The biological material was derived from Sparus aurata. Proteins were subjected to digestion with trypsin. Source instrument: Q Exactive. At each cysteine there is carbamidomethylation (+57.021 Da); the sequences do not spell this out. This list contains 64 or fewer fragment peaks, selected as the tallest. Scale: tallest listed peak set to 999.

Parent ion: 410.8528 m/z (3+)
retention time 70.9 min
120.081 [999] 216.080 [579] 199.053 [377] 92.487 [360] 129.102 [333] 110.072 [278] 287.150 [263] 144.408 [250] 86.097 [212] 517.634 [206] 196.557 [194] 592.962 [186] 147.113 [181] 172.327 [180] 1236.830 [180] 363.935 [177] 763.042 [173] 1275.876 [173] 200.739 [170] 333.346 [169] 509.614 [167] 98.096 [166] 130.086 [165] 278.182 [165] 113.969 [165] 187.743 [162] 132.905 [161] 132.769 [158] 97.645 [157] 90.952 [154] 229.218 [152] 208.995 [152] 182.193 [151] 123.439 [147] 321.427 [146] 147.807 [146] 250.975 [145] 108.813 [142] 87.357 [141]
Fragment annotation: 86.10 imm. L/I, 129.10 y1-18, 130.09 y1-17, 147.11 y1
Peptide call: KMYGCNICGK (tentative)